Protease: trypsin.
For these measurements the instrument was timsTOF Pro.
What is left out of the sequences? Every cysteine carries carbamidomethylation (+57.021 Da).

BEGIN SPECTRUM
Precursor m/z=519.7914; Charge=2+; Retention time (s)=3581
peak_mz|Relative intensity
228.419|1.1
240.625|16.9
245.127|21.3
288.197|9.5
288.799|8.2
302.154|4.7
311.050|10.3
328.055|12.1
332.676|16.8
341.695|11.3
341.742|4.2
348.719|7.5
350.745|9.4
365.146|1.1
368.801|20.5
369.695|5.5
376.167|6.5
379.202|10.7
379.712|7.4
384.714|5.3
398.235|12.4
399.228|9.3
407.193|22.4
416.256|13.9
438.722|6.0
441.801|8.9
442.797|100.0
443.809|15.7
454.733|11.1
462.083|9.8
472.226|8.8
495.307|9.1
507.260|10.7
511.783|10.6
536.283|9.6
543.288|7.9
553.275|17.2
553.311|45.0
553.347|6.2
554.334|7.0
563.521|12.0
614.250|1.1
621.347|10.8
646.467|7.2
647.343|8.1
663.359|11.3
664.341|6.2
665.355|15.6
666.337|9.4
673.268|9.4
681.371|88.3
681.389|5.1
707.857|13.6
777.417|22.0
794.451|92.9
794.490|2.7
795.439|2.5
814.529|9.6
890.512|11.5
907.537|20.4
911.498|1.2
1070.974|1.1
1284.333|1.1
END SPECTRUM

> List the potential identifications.
MLLQHQIR [secure]

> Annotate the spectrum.
ion	m/z
y2	288.197
y3	416.256
y4	553.311
y5	681.371
y6	794.451
y7	907.537
b2	245.127
y3-NH3	399.228
y4-NH3	536.283
y5-NH3	664.341
y5-NH3++	332.676
y6-NH3	777.417
y7-NH3	890.512
internal-LQH	379.202
internal-LQHQ	507.260